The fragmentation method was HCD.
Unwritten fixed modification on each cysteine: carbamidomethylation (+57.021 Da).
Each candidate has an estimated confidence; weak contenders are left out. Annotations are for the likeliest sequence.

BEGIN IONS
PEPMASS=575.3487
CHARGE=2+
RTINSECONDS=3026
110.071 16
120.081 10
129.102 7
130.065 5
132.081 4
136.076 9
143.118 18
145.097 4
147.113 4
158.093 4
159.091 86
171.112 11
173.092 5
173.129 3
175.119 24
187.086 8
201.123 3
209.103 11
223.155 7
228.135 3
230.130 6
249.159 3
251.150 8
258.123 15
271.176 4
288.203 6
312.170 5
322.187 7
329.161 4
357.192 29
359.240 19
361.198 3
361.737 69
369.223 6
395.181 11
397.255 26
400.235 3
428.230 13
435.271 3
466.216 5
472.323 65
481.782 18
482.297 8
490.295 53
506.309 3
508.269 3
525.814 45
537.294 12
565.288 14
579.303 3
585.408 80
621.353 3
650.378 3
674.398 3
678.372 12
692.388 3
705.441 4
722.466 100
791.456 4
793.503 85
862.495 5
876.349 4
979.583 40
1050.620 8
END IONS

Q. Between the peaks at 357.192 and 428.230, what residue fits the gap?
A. Taking the difference yields 71.038, in agreement with alanine (A), residue mass 71.037.

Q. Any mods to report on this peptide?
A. No modification to report.

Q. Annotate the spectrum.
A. 175.119 [y1 +R], 288.203 [y2 +L], 359.240 [y3 +A], 472.323 [y4 +L], 585.408 [y5 +I], 722.466 [y6 +H], 361.737 [y6^2], 793.503 [y7 +A], 397.255 [y7^2], 979.583 [y8 +W], 490.295 [y8^2], 1050.620 [y9 +A], 525.814 [y9^2], 171.112 [b2 +VA], 357.192 [b3 +W], 428.230 [b4 +A], 565.288 [b5 +H], 678.372 [b6 +I], 791.456 [b7 +L], 862.495 [b8 +A], 158.093 [y1-17], 271.176 [y2-17], 705.441 [y6-17], 481.782 [y8-17^2], 143.118 [a2], 400.235 [a4], 537.294 [a5], 650.378 [a6], 209.103 [int(AH)], 223.155 [int(HI-28)], 230.130 [int(AW-28)], 251.150 [int(HI)], 258.123 [int(AW)], 322.187 [int(AHI)], 329.161 [int(AWA)], 395.181 [int(WAH)], 435.271 [int(AHIL)], 466.216 [int(AWAH)], 508.269 [int(WAHI)], 110.071 [H immonium], 159.091 [W immonium]

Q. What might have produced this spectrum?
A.
1. VAWAHILALR: confident, 99%

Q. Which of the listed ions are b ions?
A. b2, b3, b4, b5, b6, b7 and b8.